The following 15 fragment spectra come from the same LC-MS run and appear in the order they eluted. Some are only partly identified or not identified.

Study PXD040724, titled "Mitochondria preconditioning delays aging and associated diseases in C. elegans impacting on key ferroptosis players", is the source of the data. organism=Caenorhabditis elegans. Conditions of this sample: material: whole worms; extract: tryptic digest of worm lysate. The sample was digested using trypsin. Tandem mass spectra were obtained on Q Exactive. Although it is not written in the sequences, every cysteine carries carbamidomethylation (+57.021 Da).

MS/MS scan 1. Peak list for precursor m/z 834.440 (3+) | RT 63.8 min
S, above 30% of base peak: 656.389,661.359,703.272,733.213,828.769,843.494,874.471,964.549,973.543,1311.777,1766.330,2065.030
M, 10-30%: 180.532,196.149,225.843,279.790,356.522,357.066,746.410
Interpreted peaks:
  656.389 y12^2
  661.359 y6
  703.272 b6
  874.471 y8
  973.543 y9
  1311.777 y12
Rank 1: TYDGHEISTGKPLKVNVSIANTR via the M+1 peak (about even)

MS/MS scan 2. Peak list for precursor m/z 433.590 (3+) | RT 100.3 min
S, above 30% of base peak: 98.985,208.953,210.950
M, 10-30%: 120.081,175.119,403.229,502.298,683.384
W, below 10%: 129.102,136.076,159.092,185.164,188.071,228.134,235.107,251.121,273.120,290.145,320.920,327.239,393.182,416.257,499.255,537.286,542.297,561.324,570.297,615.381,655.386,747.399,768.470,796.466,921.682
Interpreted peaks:
  175.119 y1
  228.134 b2
  273.120 y2-17
  290.145 y2
  403.229 y3
  502.298 y4
  570.297 b5
  615.381 y5
  655.386 a6
  683.384 b6
  768.470 a7
  796.466 b7
Rank 1: NLRDALLVIDR via the M+1 peak (almost certain)

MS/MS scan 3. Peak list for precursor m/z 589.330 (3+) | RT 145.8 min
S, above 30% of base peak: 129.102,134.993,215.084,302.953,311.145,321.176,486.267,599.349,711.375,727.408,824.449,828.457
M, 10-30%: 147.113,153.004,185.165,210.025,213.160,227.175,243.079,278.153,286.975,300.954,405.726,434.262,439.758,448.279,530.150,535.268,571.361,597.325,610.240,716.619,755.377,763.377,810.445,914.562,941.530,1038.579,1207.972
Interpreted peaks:
  129.102 y1-18
  147.113 y1
  227.175 internal LI
  321.176 y3
  405.726 b7-18^2
  434.262 y4
  486.267 b4
  597.325 y5
  599.349 b5
  727.408 b6
  810.445 b7-18
  824.449 y7
  828.457 b7
  941.530 b8
  1038.579 y9
Rank 1: RLESIQTLINYLSSK via the M+1 peak (almost certain)

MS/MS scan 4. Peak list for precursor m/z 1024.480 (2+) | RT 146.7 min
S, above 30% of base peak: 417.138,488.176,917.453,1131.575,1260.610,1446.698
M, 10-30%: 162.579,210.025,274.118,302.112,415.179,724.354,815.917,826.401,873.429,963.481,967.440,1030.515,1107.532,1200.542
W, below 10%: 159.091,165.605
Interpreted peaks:
  159.091 imm. W
  274.118 a2
  302.112 b2
  417.138 b3
  488.176 b4
  815.917 y13^2
  873.429 y14^2
  917.453 y7
  1030.515 y8
  1131.575 y9
  1260.610 y10
  1446.698 y11
Rank 1: DWDAIWETLNEENKQR via the M+1 peak (almost certain)

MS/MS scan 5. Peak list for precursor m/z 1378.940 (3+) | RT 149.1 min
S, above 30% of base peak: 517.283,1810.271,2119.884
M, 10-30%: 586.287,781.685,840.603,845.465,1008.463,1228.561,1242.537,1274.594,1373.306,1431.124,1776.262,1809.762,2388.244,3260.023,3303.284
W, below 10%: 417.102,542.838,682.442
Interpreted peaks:
  517.283 y4
  586.287 b5
  845.465 y7
  1008.463 b17^2
  1228.561 b21^2
  1274.594 b11
  1431.124 y23^2
  1809.762 b30^2
  1810.271 b30^2 iso1
  2119.884 y17
Rank 1: KDDNISCLNTLFNDVHEPEVDECDQ[Deamidated]WDSLQPCIK (about even)

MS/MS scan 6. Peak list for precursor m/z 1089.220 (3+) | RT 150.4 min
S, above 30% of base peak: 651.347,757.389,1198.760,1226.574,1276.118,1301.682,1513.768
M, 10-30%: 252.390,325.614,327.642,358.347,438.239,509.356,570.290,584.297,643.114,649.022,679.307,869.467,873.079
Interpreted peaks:
  584.297 b6-18
  651.347 y11^2
  757.389 y13^2
  1301.682 y11
  1513.768 y13
Rank 1: SLATTQIVTDFSVLCDPDPTMTITQERPK via the M+1 peak (about even)

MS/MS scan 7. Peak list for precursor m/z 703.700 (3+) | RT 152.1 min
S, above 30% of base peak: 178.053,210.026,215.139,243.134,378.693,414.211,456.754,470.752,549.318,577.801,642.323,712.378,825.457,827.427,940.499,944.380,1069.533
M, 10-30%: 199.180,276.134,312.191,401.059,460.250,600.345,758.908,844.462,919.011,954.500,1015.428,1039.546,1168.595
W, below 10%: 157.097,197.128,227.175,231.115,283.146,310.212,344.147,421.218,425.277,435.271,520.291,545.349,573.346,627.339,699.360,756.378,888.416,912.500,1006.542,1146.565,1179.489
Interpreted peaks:
  215.139 internal EL-28
  243.134 internal EL
  344.147 internal VDE
  378.693 b6^2
  414.211 b7^2
  435.271 y3
  470.752 b8^2
  520.291 b9^2
  549.318 y4
  577.801 b10^2
  627.339 b5
  642.323 b11^2
  712.378 y5
  756.378 b6
  825.457 y6
  827.427 b7
  912.500 a8
  940.499 b8
  954.500 y7
  1069.533 y8
  1168.595 y9
Rank 1: VSFRHEALVDELYNLFR via the M+1 peak (almost certain)

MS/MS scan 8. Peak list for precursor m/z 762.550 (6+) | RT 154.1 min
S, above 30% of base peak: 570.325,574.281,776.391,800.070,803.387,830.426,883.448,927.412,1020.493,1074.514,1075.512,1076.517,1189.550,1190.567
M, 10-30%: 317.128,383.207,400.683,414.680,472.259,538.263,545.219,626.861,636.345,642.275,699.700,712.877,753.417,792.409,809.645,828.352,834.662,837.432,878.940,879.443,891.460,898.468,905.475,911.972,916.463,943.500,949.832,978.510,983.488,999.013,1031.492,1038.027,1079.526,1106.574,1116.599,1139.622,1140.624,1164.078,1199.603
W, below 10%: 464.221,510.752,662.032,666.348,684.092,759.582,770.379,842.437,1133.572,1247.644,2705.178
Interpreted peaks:
  383.207 internal PWV
  472.259 y8^2
  545.219 b5
  570.325 y10^2
  626.861 y11^2
  636.345 y5
  642.275 b6
  699.700 y18^3
  776.391 y20^3
  792.409 b14-18^2
  800.070 y21^3
  828.352 b7
  830.426 y7
  898.468 y15^2
  916.463 b16^2
  927.412 b8
  943.500 y8
  1106.574 y19^2
  1139.622 y10
  1164.078 y20^2
  1190.567 y21-18^2
  1199.603 y21^2
  1247.644 y22-17^2
Rank 1: TEEGQPWVLPVVHETEVEIAN[Deamidated]DTSLNHEYLPVLGHEGFRK (more likely than not); TEEGQPWVLPVVHETEVEIANDTSLN[Deamidated]HEYLPVLGHEGFRK (less likely)

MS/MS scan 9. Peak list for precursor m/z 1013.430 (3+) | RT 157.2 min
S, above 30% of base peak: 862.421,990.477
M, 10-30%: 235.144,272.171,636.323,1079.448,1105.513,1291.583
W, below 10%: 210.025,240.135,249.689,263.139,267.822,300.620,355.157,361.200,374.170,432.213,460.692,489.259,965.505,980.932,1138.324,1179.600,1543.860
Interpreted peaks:
  235.144 a2
  263.139 b2
  361.200 y2
  374.170 b3-18
  489.259 y3
  636.323 y4
  862.421 y6
  990.477 y8
  1079.448 b9
  1105.513 y9
  1291.583 y10
Rank 1: VYEDEDEKAPFEMYWDGAPEFQWR via the M+1 peak (highly likely)

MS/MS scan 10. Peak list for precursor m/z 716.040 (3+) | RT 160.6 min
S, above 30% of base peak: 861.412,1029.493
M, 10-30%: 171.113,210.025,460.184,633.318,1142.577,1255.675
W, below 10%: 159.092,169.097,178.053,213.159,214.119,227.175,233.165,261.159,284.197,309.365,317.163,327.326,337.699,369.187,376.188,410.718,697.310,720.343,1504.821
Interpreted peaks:
  159.092 imm. W
  169.097 internal PA
  171.113 b2
  213.159 internal VI
  214.119 internal GGV
  227.175 internal IL
  233.165 internal IF-28
  261.159 internal IF
  284.197 b3
  317.163 y4^2
  376.188 internal IFD
  633.318 y4
  697.310 internal PAPMHY
  861.412 y6
  1029.493 y8
  1142.577 y9
  1255.675 y10
Rank 1: AVIFDMGGVILPAPMHYWK via the M+1 peak (highly likely)

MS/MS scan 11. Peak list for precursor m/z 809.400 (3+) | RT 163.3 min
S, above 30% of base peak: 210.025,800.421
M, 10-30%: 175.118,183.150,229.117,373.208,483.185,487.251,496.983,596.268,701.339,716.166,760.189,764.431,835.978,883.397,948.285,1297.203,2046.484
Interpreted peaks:
  229.117 b2
  373.208 y3
  487.251 y4
  701.339 y6
  800.421 y7
Rank 1: VEVPNMNPGTFYYLVVDNPEK via the M+1 peak (more likely than not); VEVPNMN[Deamidated]PGTFYYLVVDNPEK (less likely)
Either deamidation, or the instrument picked a heavier isotope.

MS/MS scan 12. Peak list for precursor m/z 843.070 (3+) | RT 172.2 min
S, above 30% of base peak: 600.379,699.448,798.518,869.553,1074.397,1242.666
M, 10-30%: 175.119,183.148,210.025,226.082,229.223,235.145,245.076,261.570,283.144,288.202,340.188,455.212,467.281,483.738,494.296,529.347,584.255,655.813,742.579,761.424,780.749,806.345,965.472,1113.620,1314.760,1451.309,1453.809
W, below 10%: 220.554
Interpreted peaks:
  175.119 y1
  245.076 internal ED
  288.202 y2
  455.212 internal PIED
  529.347 y4
  584.255 internal PIEDE
  600.379 y5
  699.448 y6
  798.518 y7
  869.553 y8
  1074.397 b9
  1113.620 y10
  1242.666 y11
Rank 1: MVYSTCSMNPIEDEAVVAQLLR via the M+1 peak (highly likely); MVYSTCSMN[Deamidated]PIEDEAVVAQLLR (less likely)
Either deamidation, or the instrument picked a heavier isotope.

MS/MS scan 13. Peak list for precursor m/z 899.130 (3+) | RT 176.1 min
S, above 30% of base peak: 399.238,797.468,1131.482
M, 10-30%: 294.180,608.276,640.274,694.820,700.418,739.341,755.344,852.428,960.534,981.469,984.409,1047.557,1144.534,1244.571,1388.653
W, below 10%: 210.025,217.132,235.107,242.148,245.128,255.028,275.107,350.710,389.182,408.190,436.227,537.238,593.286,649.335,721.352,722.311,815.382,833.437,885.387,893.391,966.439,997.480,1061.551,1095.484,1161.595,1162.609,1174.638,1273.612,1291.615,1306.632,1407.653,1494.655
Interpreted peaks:
  350.710 y6^2
  399.238 y7^2
  700.418 y6
  797.468 y7
  833.437 b7
  960.534 y8
  1047.557 y9
  1061.551 b9
  1161.595 y10
  1174.638 b10
  1273.612 y11-17
Rank 1: GKYEELIDLLTEENSYPPAMILR via the M+1 peak (more likely than not); GKYEELIDLLTEEN[Deamidated]SYPPAMILR (less likely)
Either deamidation, or the instrument picked a heavier isotope.

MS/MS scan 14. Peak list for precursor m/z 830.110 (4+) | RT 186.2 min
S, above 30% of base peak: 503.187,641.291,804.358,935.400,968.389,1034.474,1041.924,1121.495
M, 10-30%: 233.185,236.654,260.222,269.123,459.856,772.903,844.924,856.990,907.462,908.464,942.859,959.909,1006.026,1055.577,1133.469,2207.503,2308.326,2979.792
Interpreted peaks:
  503.187 b4
  641.291 y5
  804.358 y6
  935.400 y7
  968.389 b16^2
  1034.474 y8
  1041.924 b17^2
  1121.495 y9
  1133.469 b19-17^2
Rank 1: SHYDPSDVLCDHYMTNFLSVMYMFSEK via the M+1 peak (highly likely)

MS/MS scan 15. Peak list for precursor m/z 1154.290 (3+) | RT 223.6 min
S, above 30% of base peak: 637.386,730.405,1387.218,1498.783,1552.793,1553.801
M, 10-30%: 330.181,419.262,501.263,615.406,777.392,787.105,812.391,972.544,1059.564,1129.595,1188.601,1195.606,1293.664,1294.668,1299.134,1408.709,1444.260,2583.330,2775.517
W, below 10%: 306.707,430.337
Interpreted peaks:
  330.181 b3-18
  730.405 y7
  972.544 y9
  1059.564 y10
  1188.601 y11
  1293.664 y24^2
  1498.783 y28-17^2
  2583.330 b24-18
Rank 1: LSFVQLSVDTLNEAIKLEGTLESLEPSQLASK via the M+1 peak (less likely); LSFVQLSVDTLN[Deamidated]EAIKLEGTLESLEPSQLASK (less likely)
Either deamidation, or the instrument picked a heavier isotope.